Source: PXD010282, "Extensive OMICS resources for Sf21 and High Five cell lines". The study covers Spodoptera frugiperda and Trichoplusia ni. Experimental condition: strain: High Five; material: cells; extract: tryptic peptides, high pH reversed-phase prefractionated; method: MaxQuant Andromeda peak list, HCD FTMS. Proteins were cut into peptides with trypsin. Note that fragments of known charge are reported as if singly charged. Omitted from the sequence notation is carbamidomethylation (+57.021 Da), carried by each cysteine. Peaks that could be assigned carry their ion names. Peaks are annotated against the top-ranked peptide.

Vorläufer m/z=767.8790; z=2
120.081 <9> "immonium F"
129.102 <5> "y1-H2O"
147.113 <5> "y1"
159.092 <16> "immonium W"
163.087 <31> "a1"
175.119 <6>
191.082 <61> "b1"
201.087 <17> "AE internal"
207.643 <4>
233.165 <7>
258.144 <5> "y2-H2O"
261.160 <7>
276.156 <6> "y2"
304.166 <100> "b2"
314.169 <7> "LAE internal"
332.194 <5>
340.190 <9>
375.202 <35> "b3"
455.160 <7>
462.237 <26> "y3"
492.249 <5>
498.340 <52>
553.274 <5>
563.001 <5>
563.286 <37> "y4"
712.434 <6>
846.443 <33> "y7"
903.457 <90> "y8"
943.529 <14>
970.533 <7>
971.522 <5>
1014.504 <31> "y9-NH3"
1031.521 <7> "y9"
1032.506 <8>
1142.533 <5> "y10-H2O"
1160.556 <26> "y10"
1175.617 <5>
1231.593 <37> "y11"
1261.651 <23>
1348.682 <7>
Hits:
#1 (+43.01)-FLAEQGPSVTWEK (prob. 90%)
Formula: C70H103N17O22 | Theoretical neutral mass: 1533.7464 Da | Precursor error: -1.9 ppm | Share of listed intensity explained: 76% | Cleavages seen: 10 of 12 | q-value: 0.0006 | Source protein: UTP--glucose-1-phosphate uridylyltransferase (LOC113501660, A0A7E5WD39) | Position in protein: 78-90 | Organism: Trichoplusia ni | Precursor neutral mass: 1533.743 Da | Stretches of unproven order: P7-V9